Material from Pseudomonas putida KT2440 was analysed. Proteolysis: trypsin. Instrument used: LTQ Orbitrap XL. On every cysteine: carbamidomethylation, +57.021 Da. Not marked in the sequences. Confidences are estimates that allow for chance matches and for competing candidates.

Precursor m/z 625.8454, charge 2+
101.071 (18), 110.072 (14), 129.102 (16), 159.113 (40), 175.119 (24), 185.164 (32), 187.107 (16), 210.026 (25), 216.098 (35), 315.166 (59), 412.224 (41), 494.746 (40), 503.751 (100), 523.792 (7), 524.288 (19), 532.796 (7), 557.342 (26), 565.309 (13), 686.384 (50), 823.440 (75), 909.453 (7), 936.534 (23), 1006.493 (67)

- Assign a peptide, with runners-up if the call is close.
  SVQLHEAITPR
Est. probability: 99%

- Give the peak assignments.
  101.07: immonium Q, 110.07: immonium H, 159.11: a2, 175.12: y1, 187.11: b2, 315.17: b3, 412.22: y7++, 523.79: y9-H2O++, 524.29: y9-NH3++, 532.80: y9++, 557.34: y5, 565.31: b5, 686.38: y6, 823.44: y7, 936.53: y8

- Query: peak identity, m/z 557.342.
  At m/z 557.342: y5, corresponding to the last 5 residues (AITPR), charge 1+.

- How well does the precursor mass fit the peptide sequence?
  That is an error of -1.3 ppm, since the calculated m/z is 625.8462.

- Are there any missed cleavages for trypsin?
  Count: 0.

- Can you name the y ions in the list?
  y1, y5, y6, y7, y8 and y9.